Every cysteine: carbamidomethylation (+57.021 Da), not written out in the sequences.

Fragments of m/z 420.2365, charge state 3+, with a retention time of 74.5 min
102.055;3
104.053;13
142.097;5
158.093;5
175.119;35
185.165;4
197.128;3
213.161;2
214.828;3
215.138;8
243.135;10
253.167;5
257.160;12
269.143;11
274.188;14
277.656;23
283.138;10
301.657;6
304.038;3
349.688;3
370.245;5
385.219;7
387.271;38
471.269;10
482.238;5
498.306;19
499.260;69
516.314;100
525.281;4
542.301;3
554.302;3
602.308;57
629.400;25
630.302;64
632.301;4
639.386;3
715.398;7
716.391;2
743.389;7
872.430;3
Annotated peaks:
175.119  y1 +R
274.188  y2 +V
387.271  y3 +L
516.314  y4 +E
629.400  y5 +L
385.219  b3 +IRD
499.260  b4 +N
630.302  b5 +M
743.389  b6 +L
872.430  b7 +E
158.093  y1-NH3
257.160  y2-NH3
370.245  y3-NH3
498.306  y4-H2O
253.167  b2-NH3
482.238  b4-NH3
471.269  a4
602.308  a5
185.165  internal LV-CO
213.161  internal LV
215.138  internal LE-CO
243.135  internal LE
102.055  immonium E
104.053  immonium M
Possible identities:
1. IRDNMLELVR - confident
Calculated monoisotopic mass: 1257.6863 Da
Mass error: +1.1 ppm
Taxon: Helicobacter cinaedi
Neutral mass: 1257.688 Da
Order not fixed by the main ion series: I1-D3

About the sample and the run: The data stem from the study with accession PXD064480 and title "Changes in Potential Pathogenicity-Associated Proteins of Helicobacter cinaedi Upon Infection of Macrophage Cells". The biological source of the sample is Helicobacter cinaedi CCUG 18818 = ATCC BAA-847. Sample conditions: strain: ATCC BAA-847. Peptides were generated by digestion with trypsin. Note that the instrument was Q Exactive HF.